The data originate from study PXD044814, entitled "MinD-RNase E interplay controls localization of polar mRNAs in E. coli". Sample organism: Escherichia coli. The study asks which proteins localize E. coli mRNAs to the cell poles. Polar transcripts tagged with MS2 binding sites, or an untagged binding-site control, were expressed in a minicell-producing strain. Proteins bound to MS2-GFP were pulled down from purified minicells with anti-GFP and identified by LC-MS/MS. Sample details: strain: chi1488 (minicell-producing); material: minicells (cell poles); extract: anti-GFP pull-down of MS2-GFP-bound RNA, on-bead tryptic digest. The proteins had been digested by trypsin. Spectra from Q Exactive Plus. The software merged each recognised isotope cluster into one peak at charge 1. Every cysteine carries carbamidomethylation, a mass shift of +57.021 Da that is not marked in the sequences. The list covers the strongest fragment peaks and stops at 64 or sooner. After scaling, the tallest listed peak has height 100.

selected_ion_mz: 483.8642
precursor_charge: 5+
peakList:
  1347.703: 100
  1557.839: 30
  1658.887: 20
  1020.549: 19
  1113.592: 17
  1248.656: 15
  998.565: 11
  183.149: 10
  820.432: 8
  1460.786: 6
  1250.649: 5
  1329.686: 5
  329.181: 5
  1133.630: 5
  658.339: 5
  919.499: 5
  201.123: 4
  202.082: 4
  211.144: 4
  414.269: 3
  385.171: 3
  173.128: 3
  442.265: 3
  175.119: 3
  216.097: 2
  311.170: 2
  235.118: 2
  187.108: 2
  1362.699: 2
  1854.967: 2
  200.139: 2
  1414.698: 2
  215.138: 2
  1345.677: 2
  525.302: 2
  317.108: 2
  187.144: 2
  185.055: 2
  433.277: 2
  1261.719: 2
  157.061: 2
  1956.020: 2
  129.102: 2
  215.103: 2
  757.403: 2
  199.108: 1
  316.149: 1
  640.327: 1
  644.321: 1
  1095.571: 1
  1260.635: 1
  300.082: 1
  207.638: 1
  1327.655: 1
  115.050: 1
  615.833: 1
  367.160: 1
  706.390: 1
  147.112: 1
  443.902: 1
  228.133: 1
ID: ITNITDVTPIPHN[+0.9840]GCRPPKKR (prob. 98%)
Precursor error: -0.3 ppm
Species: Escherichia coli
Measured neutral mass: 2414.285 Da
Residues the ladder does not order: I1-T2, T5-D6, G14-K20
Explained peaks: y1 175.119 | y8 998.565 | y9 1113.592 | y10 1250.649 | y11 1347.703 | y12 1460.786 | y13 1557.839 | y14 1658.887 | b2 215.138 | b3 329.181 | b4 442.265 | b6 658.339 | b7 757.403 | y16-H2O 1854.967 | y17-H2O 1956.020 | b3-H2O 311.170 | b5-H2O 525.302 | b6-H2O 640.327 | a2 187.144 | a4 414.269 | int. VT-CO 173.128 | int. PI-CO 183.149 | int. DV-CO 187.108 | int. TP 199.108 | int. NI-CO 200.139 | int. VT 201.123 | int. PI 211.144 | int. DV 215.103 | int. TN 216.097 | int. NI 228.133 | int. PH 235.118 | int. TDV 316.149